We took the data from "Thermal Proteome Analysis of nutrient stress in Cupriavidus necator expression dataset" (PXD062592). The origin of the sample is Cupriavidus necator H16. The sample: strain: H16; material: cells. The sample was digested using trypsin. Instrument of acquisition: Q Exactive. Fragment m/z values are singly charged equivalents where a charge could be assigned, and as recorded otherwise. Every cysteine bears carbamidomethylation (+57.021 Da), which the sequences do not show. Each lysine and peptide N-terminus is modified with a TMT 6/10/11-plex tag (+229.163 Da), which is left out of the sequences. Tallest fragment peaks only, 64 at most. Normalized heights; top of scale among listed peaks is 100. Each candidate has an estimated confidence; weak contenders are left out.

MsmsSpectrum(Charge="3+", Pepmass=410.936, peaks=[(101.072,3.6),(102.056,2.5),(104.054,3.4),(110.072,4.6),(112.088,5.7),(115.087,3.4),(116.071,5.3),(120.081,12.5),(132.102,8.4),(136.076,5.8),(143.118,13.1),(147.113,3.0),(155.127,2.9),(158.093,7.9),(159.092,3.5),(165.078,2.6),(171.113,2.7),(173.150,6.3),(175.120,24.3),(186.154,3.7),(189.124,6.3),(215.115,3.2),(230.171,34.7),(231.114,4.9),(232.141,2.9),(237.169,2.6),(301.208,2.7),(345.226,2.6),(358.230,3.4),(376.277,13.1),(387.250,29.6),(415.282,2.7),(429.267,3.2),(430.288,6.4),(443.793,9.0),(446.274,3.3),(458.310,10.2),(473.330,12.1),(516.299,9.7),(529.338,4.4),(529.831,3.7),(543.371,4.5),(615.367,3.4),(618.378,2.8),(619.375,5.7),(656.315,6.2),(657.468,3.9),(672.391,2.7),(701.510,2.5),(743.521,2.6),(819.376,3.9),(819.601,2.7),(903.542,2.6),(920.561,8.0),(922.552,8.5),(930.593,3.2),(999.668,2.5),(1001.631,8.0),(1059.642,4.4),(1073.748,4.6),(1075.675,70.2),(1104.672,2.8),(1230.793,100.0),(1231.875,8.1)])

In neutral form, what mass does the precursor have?
Taking the proton mass 1.00728 off the m/z and then multiplying by 3 gives 1229.786 Da.

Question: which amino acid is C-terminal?
The residue is arginine (R).

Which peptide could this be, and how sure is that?
AKDIIGR 0.95

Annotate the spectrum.
imm(R-17) = 112.088, y1-17 = 158.093, y1 = 175.120, y2-17 = 215.115, tag ion = 230.171, y2 = 232.141, b1 = 301.208, y3 = 345.226, b3(2+) = 387.250, b4(2+) = 443.793, y4 = 458.310, y6 = 930.593, b5 = 999.668, precursor = 1230.793

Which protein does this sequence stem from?
Protein translocase subunit SecD (secD, Q0K731), residues 276 to 282.

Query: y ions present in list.
y1, y2, y3, y4 and y6.